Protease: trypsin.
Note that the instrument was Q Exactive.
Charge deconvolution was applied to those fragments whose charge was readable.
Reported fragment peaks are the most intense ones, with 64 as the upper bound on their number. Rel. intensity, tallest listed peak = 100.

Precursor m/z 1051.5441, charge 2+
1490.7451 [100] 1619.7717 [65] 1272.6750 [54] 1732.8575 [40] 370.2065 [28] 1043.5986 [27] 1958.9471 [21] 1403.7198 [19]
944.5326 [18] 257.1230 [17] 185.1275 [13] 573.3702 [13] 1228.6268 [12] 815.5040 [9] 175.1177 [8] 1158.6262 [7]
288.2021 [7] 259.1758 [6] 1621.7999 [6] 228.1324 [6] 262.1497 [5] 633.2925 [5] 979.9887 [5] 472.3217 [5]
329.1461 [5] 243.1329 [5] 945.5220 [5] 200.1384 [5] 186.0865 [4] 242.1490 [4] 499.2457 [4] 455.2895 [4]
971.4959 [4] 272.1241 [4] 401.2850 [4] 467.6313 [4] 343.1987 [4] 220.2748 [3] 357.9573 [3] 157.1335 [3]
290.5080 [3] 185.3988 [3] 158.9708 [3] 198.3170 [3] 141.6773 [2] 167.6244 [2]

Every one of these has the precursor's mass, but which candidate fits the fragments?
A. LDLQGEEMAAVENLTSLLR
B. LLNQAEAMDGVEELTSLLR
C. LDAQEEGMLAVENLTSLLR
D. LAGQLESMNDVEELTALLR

D
b and y ions that find a matching peak: 4 for A, 3 for B, 4 for C and 17 for D.

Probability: 0.99
Fragment ions: [(175.1177, "y1"), (288.2021, "y2"), (401.2850, "y3"), (472.3217, "y4"), (573.3702, "y5"), (815.5040, "y7"), (944.5326, "y8"), (1043.5986, "y9"), (1158.6262, "y10"), (1272.6750, "y11"), (1403.7198, "y12"), (1490.7451, "y13"), (1619.7717, "y14"), (1732.8575, "y15"), (185.1275, "b2"), (242.1490, "b3"), (370.2065, "b4"), (455.2895, "y4-17"), (157.1335, "a2"), (186.0865, "GQ internal"), (243.1329, "LE internal"), (257.1230, "AGQ internal"), (329.1461, "NDV internal")]